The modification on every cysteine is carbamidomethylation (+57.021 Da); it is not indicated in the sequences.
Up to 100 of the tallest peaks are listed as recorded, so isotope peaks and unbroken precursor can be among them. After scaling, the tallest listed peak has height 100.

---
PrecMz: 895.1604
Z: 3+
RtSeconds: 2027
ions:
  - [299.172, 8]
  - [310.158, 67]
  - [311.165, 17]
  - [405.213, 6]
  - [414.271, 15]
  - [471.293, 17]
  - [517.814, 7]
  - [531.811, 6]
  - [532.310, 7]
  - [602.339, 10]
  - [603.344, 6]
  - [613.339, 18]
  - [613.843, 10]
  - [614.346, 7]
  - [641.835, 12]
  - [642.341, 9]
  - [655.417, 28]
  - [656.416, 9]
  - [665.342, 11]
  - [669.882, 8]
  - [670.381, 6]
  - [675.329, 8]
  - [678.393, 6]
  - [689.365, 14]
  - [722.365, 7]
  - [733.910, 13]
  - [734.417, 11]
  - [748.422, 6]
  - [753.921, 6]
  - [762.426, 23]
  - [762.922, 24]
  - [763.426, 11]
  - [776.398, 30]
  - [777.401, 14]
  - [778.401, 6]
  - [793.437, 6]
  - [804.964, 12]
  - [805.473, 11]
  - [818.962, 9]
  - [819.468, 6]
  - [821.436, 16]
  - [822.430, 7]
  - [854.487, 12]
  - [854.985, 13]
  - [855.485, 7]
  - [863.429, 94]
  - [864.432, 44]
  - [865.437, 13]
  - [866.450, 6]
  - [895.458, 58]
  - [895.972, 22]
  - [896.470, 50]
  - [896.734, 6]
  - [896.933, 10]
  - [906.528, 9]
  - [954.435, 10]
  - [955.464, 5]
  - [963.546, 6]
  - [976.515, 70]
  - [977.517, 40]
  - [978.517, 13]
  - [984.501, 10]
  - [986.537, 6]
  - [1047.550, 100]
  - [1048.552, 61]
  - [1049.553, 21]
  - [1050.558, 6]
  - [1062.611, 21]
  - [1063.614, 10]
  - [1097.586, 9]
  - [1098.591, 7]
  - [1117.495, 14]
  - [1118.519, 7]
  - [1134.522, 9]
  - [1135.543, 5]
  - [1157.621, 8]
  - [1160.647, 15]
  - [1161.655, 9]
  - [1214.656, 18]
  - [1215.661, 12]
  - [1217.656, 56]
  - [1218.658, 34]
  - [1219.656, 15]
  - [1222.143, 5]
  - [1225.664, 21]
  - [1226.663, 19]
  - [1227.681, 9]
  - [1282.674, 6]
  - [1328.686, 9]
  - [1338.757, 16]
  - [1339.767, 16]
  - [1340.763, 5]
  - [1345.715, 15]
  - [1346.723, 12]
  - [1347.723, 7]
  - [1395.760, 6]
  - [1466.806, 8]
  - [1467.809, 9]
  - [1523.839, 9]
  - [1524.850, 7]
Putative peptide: LKPAAAK(bio)GVYLQGIAISSSMGPGIK
Assignment confidence: 90%
PTMs: biotinylation on K7
Formula: C121H203N31O33S2
Monoisotopic mass: 2682.4601 Da
Precursor mass error: -0.3 ppm
Protein: Large ribosomal subunit protein uL1 (rplA, Q1D7U6)
Organism: Myxococcus xanthus
Precursor neutral mass: 2682.459 Da
Interpreted peaks: 299.172 [internal-LQG] | 405.213 [internal-YLQ] | 414.271 [y4] | 471.293 [y5] | 531.811 [b9(2+)] | 532.310 [b9(2+) 13C] | 602.339 [y6] | 603.344 [y6 13C] | 613.339 [b10(2+)] | 613.843 [b10(2+) 13C] | 614.346 [b10(2+) 13C2] | 665.342 [internal-PAAAK(bio)] | 669.882 [b11(2+)] | 670.381 [b11(2+) 13C] | 689.365 [y7] | 722.365 [internal-PAAAK(bio)G] | 733.910 [b12(2+)] | 734.417 [b12(2+) 13C] | 753.921 [b13-17(2+)] | 762.426 [b13(2+)] | 762.922 [b13(2+) 13C] | 763.426 [b13(2+) 13C2] | 776.398 [y8] | 777.401 [y8 13C] | 778.401 [y8 13C2] | 818.962 [b14(2+)] | 819.468 [b14(2+) 13C] | 854.487 [b15(2+)] | 854.985 [b15(2+) 13C] | 855.485 [b15(2+) 13C2] | 863.429 [y9] | 864.432 [y9 13C] | 865.437 [y9 13C2] | 906.528 [b7] | 963.546 [b8] | 976.515 [y10] | 977.517 [y10 13C] | 978.517 [y10 13C2] | 1047.550 [y11] | 1048.552 [y11 13C] | 1049.553 [y11 13C2] | 1050.558 [y11 13C3] | 1062.611 [b9] | 1063.614 [b9 13C] | 1160.647 [y12] | 1161.655 [y12 13C] | 1217.656 [y13] | 1218.658 [y13 13C] | 1219.656 [y13 13C2] | 1225.664 [b10] | 1226.663 [b10 13C] | 1328.686 [y14-17] | 1338.757 [b11] | 1339.767 [b11 13C] | 1340.763 [b11 13C2] | 1345.715 [y14] | 1346.723 [y14 13C] | 1347.723 [y14 13C2] | 1466.806 [b12] | 1467.809 [b12 13C] | 1523.839 [b13] | 1524.850 [b13 13C]

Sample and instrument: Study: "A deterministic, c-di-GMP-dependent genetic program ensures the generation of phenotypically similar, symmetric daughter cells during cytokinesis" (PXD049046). Source organism: Myxococcus xanthus. Recorded for this sample: material: cells; treatment: biotin 100 µM and cephalexin 35 µg/ml; time: 4 h; medium: 1% CTT liquid medium; extract: streptavidin enrichment of biotinylated proteins, on-bead tryptic digest. Proteolysis: trypsin. Which instrument and fragmentation? Orbitrap Exploris 480 and HCD.